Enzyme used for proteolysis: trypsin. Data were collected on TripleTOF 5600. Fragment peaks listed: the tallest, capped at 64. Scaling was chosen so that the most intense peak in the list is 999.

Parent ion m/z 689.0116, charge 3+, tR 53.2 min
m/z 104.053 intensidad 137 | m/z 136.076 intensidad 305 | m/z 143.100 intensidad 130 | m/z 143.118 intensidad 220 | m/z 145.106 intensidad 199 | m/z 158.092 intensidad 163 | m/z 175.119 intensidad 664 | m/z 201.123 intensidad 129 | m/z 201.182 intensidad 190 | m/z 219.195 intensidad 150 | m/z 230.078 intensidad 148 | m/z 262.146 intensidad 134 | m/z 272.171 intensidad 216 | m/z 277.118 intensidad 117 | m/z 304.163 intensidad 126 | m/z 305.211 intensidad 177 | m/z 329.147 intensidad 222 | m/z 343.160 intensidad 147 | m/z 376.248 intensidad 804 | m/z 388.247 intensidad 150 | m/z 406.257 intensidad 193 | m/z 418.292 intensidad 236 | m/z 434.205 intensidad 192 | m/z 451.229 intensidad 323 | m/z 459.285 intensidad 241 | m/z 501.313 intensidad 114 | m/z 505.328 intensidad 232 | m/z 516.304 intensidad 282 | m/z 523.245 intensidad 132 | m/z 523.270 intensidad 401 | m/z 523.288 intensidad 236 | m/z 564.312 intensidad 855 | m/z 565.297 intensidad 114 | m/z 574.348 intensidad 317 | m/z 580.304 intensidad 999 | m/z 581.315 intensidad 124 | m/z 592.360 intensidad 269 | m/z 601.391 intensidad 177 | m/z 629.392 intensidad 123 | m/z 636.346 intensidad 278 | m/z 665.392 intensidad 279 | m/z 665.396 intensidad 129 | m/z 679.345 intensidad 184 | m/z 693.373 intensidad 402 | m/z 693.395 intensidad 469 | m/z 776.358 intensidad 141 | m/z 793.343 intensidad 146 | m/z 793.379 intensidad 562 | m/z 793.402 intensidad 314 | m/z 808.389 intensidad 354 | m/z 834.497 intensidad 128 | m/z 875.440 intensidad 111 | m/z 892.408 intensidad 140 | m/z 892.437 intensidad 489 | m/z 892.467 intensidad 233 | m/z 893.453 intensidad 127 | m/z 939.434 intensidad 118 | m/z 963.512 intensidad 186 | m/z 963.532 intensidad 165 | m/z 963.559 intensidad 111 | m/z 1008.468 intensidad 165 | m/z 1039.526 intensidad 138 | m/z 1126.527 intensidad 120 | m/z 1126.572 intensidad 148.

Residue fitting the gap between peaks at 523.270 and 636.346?
Gap 113.076: leucine or isoleucine (L/I), residue mass 113.084.

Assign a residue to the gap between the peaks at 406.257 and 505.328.
The difference is 99.071, which corresponds to valine (V), residue mass 99.068.

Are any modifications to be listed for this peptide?
Yes, this peptide carries an iTRAQ 8-plex tag on the N-terminus.

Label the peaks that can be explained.
158.09,y1-NH3
175.12,y1
305.21,intact tag
406.26,b1
505.33,b2
523.27,y4
574.35,b3-H2O
592.36,b3
636.35,y5
808.39,y7
834.50,b5
963.53,b6

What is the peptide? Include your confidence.
[+304.2054]-TVSIEEFFGDISNFR
Assignment confidence: 0.90

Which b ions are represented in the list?
b1, b2, b3, b5 and b6.

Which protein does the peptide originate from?
Diaphanous related formin 2 (DIAPH2, A0ABI7W1M4), residues 979 to 993.